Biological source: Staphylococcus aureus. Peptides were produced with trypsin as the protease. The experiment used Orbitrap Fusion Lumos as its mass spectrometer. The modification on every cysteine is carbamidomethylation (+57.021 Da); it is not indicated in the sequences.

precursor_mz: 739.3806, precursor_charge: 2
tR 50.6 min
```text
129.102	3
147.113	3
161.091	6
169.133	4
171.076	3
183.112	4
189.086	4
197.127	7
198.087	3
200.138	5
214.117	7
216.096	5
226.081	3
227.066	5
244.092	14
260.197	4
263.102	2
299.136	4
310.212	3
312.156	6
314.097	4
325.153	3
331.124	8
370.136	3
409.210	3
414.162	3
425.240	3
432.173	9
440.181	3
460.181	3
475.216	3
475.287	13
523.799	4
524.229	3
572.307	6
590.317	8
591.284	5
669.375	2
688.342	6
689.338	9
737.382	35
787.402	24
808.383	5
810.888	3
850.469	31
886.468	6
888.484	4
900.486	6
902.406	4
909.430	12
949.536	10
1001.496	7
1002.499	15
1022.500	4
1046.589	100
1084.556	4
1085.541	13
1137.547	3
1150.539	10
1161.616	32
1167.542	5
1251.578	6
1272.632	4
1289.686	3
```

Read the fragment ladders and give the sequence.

The precursor at m/z 739.3806, charge 2+, has a neutral mass of 1476.747 Da.

In the y series, reading runs from the C-terminus and begins at water plus a proton (19.018):
y1 147.113: +128.095 = K
y2 260.197: +113.084 = L/I
y4 475.287: +215.090 = a gap consistent with N + T, or Q + S
y5 590.317: +115.030 = D
y6 737.382: +147.065 = F
y7 850.469: +113.087 = L/I
y8 949.536: +99.067 = V
y9 1046.589: +97.053 = P
y10 1161.616: +115.027 = D
y11 1289.686: +128.070 = Q
Step from the last y ion to MH+: 188.07 = a gap consistent with G + M, or S + T

Start at 1.007 (a proton) and follow the b series from the N-terminus:
b2 189.086: +188.079 = a gap consistent with G + M, or S + T
b4 432.173: +243.087 = a gap consistent with D + Q, or E + N, or G + W

Together the steps give [188.079 Da]QDPVLFD[215.090 Da]LK, with each open stretch written as its mass. Read L as L or I.

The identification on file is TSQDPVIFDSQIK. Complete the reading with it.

TS accounts for the 188.079 gap (calc. 188.080).
SQ accounts for the 215.090 gap (calc. 215.091).
The peptide's calculated mass is 1476.746 Da.

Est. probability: 0.99
What each peak is: 1046.59 is y9, 737.38 is y6, 1161.62 is y10, 850.47 is y7, 244.09 is int. QD, 475.29 is y4, 949.54 is y8, 432.17 is b4, 590.32 is y5, 331.12 is int. SQD, 197.13 is int. PV, 572.31 is y5-H2O, 161.09 is a2, 312.16 is int. DPV, 216.10 is int. SQ, 523.80 is y9++, 169.13 is int. PV-CO, 189.09 is b2, 260.20 is y2, 299.14 is b3-H2O, 1289.69 is y11, 147.11 is y1, 425.24 is int. DPVI, 198.09 is int. SQ-H2O, 310.21 is int. PVI, 171.08 is b2-H2O, 129.10 is y1-H2O, 414.16 is b4-H2O, 263.10 is int. FD
Probably mixed in: GGVIM[Oxidation]DVVNAEQAR [z=2] - 214.12 is b3, 688.34 is y6, 787.40 is b8, 1001.50 is y9